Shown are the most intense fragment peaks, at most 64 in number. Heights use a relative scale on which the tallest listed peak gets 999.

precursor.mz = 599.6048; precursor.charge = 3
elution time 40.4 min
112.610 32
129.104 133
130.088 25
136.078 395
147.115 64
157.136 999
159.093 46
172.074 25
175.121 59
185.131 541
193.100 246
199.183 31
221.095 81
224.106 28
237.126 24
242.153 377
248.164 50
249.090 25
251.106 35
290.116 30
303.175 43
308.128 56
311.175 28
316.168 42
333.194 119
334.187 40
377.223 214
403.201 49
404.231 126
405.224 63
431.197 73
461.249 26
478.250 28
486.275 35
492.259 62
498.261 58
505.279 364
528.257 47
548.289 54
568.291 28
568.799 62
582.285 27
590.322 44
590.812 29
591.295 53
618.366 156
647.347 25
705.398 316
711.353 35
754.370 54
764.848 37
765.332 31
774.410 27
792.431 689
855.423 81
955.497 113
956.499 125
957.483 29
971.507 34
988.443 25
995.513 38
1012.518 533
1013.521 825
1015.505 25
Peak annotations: 147.12 = y1 | 333.19 = y2 | 404.23 = y3 | 461.25 = y4 | 548.29 = y5 | 711.35 = y6 | 988.44 = y8 | 764.85 = y12^2 | 172.07 = b2 | 129.10 = y1-H2O | 130.09 = y1-NH3 | 316.17 = y2-NH3 | 136.08 = imm(Y) | 159.09 = imm(W)
Likeliest peptide: NGPSW[+15.9949]NHNYYSGAWK
Reliability: 35%

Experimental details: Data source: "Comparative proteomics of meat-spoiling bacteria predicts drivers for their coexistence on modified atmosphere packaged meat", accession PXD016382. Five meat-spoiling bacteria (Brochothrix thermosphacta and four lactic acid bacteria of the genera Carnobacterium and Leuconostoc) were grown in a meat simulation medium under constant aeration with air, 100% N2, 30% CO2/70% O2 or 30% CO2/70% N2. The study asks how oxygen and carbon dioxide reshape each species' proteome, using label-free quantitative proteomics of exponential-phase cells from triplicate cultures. The sample: material: bacterial cells; medium: meat simulation medium; time: exponential growth phase. The proteins had been digested by trypsin. These are HCD spectra acquired on Q Exactive HF-X.